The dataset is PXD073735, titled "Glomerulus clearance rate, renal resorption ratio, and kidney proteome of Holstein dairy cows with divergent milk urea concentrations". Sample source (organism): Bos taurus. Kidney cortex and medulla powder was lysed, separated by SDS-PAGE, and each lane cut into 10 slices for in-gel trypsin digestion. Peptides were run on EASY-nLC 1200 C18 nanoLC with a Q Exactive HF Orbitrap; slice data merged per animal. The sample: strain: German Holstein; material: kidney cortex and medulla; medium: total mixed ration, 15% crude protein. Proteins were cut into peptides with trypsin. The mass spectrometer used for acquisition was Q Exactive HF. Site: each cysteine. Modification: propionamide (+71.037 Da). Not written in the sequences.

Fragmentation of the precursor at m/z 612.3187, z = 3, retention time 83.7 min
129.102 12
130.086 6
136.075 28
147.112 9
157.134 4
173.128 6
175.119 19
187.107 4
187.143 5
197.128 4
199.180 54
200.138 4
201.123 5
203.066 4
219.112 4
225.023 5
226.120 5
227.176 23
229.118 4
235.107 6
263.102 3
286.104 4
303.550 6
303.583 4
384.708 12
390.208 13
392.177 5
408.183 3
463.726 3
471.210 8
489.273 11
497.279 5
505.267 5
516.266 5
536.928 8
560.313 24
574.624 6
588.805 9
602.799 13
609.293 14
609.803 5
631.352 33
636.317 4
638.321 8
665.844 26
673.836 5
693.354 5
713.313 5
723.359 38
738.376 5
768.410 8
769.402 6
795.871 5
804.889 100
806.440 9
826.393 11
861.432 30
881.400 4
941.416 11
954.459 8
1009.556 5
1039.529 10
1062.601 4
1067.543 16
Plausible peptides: {"LLYDLADQLHAAVGASR plus a sodium ion in place of a proton (+21.982 Da), site not determined": 0.90}
From protein: Electron transfer flavoprotein subunit alpha, mitochondrial (ETFA, Q2KJE4)
Species: Bos taurus
Observed mass: 1833.934 Da
Fragment assignments:
129.102 12 none
130.086 6 none
136.075 28 Imm-Y
147.112 9 none
157.134 4 none
173.128 6 none
175.119 19 y1
187.107 4 none
187.143 5 none
197.128 4 none
199.180 54 a2
200.138 4 none
201.123 5 int DL-CO
203.066 4 none
219.112 4 none
225.023 5 none
226.120 5 none
227.176 23 b2
229.118 4 int DL
235.107 6 none
263.102 3 none
286.104 4 none
303.550 6 none
303.583 4 none
384.708 12 y8(2+)
390.208 13 y4
392.177 5 none
408.183 3 none
463.726 3 none
471.210 8 none
489.273 11 y5
497.279 5 none
505.267 5 b4
516.266 5 none
536.928 8 y15(3+)
560.313 24 y6
574.624 6 y16(3+)
588.805 9 none
602.799 13 b10(2+)
609.293 14 y12(2+)
609.803 5 none
631.352 33 y7
636.317 4 none
638.321 8 b11(2+)
665.844 26 y13(2+)
673.836 5 b12(2+)
693.354 5 none
713.313 5 none
723.359 38 none
738.376 5 none
768.410 8 y8
769.402 6 none
795.871 5 none
804.889 100 y15(2+)
806.440 9 none
826.393 11 b7
861.432 30 y16(2+)
881.400 4 none
941.416 11 none
954.459 8 b8
1009.556 5 y10
1039.529 10 none
1062.601 4 none
1067.543 16 b9